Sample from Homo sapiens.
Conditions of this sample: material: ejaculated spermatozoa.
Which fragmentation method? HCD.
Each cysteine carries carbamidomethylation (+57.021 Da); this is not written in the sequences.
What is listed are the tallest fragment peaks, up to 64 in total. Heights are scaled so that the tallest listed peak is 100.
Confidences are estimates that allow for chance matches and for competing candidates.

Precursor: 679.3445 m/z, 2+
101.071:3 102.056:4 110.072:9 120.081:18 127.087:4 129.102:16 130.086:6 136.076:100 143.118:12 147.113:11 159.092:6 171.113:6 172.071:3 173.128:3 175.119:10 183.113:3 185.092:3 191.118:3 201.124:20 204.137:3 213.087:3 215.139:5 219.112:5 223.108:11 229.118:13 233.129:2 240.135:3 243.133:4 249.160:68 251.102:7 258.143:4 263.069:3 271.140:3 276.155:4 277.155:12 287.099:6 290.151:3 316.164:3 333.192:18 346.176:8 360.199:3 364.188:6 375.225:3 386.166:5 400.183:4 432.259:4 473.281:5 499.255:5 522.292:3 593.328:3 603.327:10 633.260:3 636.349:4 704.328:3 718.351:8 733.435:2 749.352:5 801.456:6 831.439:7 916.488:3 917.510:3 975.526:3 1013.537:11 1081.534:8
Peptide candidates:
1. YISYLDGNVWK [50%]
2. YISYIDGNVWK [50%]
The sequence fits with Ile and with Leu.
Observed mass: 1356.674 Da
Identified fragments (top candidate): y(1)-H2O at 129.102, y(1)-NH3 at 130.086, Y immonium at 136.076, y(1) at 147.113, W immonium at 159.092, int GN at 172.071, int IS-CO at 173.128, int IS-H2O at 183.113, int IS at 201.124, int SY-CO at 223.108, int LD at 229.118, a(2) at 249.160, int SY at 251.102, int GNV at 271.140, b(2) at 277.155, int DGN at 287.099, y(2)-NH3 at 316.164, y(2) at 333.192, b(3)-H2O at 346.176, b(3) at 364.188, int DGNV at 386.166, int LDGN at 400.183, y(3) at 432.259, y(5) at 603.327, y(6) at 718.351, y(7) at 831.439, y(9) at 1081.534